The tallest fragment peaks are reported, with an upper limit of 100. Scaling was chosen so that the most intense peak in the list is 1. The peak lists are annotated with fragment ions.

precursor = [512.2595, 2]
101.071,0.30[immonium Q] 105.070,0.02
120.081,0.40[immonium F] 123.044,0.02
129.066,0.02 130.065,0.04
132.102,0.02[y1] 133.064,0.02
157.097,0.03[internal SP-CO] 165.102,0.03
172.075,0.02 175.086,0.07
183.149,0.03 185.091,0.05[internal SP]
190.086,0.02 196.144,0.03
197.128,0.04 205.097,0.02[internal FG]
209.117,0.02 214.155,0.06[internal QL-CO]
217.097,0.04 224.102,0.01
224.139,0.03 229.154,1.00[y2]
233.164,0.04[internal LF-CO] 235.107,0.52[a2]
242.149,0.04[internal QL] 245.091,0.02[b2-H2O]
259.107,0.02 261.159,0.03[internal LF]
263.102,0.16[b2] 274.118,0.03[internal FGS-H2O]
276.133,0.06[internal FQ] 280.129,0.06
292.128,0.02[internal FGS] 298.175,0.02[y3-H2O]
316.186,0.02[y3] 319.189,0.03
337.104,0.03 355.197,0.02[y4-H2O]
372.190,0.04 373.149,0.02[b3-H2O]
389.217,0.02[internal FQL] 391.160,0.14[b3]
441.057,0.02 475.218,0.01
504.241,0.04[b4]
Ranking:
1) DFQLFGSPL - 99%
Mods: none; Elemental formula: C49H70N10O14; Mass error: -2.8 ppm; Bond coverage: 6 of 8; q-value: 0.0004; Specificity: one end was not made by the enzyme; Residues the ladder does not order: D1-F2, F5-G6

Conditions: The sample is from Rattus norvegicus. Sample details: method: nanoLC-MS/MS, data-dependent acquisition, label-free. Proteins were proteolysed with trypsin.